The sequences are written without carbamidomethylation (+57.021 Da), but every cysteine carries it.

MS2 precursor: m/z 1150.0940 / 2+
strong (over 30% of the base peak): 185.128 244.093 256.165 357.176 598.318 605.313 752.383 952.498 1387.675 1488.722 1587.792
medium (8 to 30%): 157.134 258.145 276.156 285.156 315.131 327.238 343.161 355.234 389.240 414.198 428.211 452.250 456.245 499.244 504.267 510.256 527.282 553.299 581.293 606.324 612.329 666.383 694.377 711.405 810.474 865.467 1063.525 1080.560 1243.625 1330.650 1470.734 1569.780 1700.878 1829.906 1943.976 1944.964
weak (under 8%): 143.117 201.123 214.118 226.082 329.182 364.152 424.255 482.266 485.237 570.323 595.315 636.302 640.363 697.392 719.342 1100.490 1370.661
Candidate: ALAVNEIVTGSYQSLFTDLEK as its M+1 isotope, highly likely, 90%
Mods: none; Calculated monoisotopic mass: 2297.1791 Da; Precursor neutral mass: 2298.173 Da (M+1 peak); Order taken from the database: A1-L2, E20-K21
Matched peaks: 157.134 is a2 | 185.128 is b2 | 201.123 is int VT | 214.118 is int VN | 226.082 is int NE-H2O | 244.093 is int NE | 256.165 is b3 | 258.145 is y2-H2O | 276.156 is y2 | 285.156 is int AVN | 327.238 is a4 | 329.182 is int QSL | 343.161 is int VNE | 355.234 is b4 | 357.176 is int NEI | 364.152 is int FTD | 389.240 is y3 | 414.198 is int AVNE | 452.250 is b5-NH3 | 456.245 is int VNEI | 504.267 is y4 | 570.323 is a6 | 581.293 is b6-NH3 | 598.318 is b6 | 605.313 is y5 | 694.377 is b7-NH3 | 711.405 is b7 | 752.383 is y6 | 810.474 is b8 | 865.467 is y7 | 952.498 is y8 | 1063.525 is y9-NH3 | 1080.560 is y9 | 1243.625 is y10 | 1330.650 is y11 | 1387.675 is y12 | 1488.722 is y13 | 1569.780 is y14-H2O | 1587.792 is y14 | 1700.878 is y15 | 1829.906 is y16 | 1943.976 is y17 | 1944.964 is y17+i

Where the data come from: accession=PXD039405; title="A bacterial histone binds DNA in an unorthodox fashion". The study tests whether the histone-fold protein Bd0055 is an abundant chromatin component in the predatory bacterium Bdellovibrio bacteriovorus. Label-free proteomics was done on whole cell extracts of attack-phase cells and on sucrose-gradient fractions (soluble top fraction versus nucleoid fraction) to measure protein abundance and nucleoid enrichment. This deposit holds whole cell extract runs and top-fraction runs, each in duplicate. Conditions of this sample: organism: Bdellovibrio bacteriovorus; material: cells; extract: whole cell extract; method: Q Exactive, HCD, 120 min gradient. Digestion: trypsin. Fragmentation used: HCD.